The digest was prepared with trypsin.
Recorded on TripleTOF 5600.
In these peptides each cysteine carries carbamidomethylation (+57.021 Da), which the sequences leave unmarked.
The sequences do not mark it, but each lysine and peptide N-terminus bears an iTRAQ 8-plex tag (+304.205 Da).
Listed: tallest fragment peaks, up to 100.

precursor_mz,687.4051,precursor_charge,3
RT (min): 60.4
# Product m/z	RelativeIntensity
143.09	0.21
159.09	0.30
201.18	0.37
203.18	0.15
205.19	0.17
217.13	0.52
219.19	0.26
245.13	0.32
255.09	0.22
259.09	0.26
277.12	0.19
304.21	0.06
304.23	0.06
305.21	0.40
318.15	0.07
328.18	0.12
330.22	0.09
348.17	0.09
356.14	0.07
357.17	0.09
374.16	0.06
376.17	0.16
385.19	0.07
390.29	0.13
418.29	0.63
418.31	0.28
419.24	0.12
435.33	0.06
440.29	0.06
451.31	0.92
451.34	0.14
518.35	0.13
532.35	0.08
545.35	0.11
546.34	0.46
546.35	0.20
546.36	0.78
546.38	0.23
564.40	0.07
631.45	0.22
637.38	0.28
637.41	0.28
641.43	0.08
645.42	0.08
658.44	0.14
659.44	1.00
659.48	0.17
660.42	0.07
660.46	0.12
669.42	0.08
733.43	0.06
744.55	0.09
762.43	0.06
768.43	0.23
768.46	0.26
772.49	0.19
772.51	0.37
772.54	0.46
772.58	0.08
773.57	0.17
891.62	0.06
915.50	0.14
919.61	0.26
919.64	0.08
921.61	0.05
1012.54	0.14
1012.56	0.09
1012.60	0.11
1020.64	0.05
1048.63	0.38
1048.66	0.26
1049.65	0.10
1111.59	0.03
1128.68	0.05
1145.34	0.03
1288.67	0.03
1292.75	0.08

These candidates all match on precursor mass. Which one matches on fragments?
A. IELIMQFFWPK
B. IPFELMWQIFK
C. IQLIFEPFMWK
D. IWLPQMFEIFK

Option: C; peptide: IQLIFEPFMWK.

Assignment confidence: confident
Annotated peaks: imm W 159.09, tag ion 305.21, PFM internal 376.17, a1 390.29, b1 418.29, a2 518.35, b2 546.35, a3 631.45, b3-H2O 641.43, b3 659.44, y3 768.43, b4 772.51, y4 915.50, b5 919.61, y5 1012.56, a6 1020.64, b6 1048.63, b7-NH3 1128.68, y7 1288.67, b8 1292.75